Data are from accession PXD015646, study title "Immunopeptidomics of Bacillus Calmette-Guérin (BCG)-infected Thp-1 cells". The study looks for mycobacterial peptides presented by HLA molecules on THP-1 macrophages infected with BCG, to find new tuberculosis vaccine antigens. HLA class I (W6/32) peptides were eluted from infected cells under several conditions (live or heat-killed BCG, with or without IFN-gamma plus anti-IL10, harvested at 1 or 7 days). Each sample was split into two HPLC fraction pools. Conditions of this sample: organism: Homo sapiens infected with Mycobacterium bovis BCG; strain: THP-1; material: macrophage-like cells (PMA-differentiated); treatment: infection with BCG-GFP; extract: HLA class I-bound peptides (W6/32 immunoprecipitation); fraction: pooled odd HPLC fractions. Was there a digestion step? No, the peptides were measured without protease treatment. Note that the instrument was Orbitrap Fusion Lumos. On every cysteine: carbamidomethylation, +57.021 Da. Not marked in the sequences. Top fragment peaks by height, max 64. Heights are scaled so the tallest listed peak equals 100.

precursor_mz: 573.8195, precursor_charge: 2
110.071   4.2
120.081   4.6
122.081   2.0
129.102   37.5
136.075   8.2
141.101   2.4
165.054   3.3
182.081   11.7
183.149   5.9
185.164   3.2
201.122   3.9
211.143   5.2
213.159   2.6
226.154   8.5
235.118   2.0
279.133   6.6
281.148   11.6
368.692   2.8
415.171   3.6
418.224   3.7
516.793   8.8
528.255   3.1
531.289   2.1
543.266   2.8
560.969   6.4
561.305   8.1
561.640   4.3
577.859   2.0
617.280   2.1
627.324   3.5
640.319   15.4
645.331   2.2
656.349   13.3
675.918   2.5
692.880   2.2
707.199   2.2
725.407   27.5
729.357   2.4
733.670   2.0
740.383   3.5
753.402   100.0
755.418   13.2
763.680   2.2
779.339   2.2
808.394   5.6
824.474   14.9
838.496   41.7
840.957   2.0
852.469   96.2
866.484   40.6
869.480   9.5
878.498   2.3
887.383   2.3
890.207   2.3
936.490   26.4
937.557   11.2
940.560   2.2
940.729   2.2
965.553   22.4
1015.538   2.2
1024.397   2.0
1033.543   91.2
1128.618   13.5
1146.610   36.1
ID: IPKYNHLVY, 0.99
Theoretical neutral mass: 1145.6233 Da
Intensity explained: 53%
Cleavages seen: 8 of 8
Source protein: E3 ubiquitin-protein ligase UBR5 (UBR5, O95071)
Location: 1802-1810
Measured neutral mass: 1145.624 Da
Peak labels: 110.071 immonium H; 136.075 immonium Y; 182.081 y_1+; 183.149 a_2+; 185.164 internal-LV-CO; 211.143 b_2+; 213.159 internal-LV; 226.154 internal-PK; 281.148 y_2+; 368.692 b_6-NH3++; 415.171 internal-YNH; 528.255 internal-YNHL; 531.289 y_4+; 543.266 internal-KYNH; 640.319 internal-PKYNH; 645.331 y_5+; 725.407 a_6+; 753.402 b_6+; 808.394 y_6+; 866.484 b_7+; 936.490 y_7+; 937.557 a_8+; 965.553 b_8+; 1033.543 y_8+